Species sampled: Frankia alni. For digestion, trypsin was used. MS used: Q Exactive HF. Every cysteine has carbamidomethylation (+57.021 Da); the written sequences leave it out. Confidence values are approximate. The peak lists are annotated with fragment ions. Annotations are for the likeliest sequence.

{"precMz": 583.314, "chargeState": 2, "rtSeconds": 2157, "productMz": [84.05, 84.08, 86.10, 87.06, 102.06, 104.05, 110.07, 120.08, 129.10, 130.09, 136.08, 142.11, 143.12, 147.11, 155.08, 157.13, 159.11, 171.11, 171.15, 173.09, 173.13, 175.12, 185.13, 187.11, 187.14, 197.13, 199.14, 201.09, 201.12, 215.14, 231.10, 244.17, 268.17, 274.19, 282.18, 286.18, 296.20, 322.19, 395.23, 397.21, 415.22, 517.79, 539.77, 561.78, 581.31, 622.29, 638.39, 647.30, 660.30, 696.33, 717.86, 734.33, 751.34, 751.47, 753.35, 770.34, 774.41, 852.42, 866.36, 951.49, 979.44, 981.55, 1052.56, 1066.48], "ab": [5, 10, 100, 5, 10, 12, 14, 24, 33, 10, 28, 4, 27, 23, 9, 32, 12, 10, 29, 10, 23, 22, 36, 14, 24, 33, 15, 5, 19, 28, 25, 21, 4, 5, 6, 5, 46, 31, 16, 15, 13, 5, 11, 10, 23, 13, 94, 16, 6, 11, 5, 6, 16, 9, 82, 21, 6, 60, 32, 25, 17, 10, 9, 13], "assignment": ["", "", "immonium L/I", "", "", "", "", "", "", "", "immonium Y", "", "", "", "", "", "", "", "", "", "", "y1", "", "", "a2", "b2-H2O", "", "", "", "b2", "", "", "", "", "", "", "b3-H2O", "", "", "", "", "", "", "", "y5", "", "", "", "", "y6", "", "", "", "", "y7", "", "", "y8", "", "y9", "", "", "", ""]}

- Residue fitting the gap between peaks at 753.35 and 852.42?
  The residue matching the gap of 99.07 is valine (V), residue mass 99.07.

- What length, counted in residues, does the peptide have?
  A total of 11 residues.

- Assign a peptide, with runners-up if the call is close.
  * LTVVGDGVYSR	99%

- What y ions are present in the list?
  y1, y5, y6, y7, y8 and y9.

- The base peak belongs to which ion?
  Assignment for m/z 86.10: immonium L/I, i.e. the immonium ion of leucine or isoleucine.

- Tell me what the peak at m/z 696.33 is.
  That's y6 at m/z 696.33, in other words the last 6 residues (DGVYSR), charge 1+.